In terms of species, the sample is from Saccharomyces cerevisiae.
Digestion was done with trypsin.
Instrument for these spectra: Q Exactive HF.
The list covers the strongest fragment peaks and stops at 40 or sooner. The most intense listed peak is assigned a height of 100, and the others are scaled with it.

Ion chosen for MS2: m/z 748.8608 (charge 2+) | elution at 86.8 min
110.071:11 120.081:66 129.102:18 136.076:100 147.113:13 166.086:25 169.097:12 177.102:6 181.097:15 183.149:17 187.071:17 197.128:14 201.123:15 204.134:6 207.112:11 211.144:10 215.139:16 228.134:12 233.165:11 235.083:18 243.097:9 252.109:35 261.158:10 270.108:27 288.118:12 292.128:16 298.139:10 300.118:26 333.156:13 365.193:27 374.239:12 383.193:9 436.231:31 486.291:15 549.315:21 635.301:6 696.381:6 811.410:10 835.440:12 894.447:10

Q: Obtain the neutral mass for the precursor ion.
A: 1495.707 Da, where the mass equals 2 times (m/z − 1.00728).

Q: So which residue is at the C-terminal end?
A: F (phenylalanine).

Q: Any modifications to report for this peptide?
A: None to report.

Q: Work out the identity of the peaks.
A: [(166.086, "y1"), (252.109, "b2"), (365.193, "b3"), (436.231, "b4"), (549.315, "b5"), (696.381, "b6"), (811.410, "b7"), (333.156, "y3-H2O"), (235.083, "b2-NH3"), (894.447, "b8-H2O"), (233.165, "internal LF-CO"), (261.158, "internal LF"), (270.108, "internal DTA-H2O"), (288.118, "internal DTA"), (292.128, "internal YQ"), (110.071, "immonium H"), (120.081, "immonium F"), (136.076, "immonium Y")]

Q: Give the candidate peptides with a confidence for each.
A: NHIALFDTAYQGF
Certainty: 99%
Competing matches: none

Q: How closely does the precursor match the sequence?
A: Theoretical m/z 748.8621; mass error -1.7 ppm.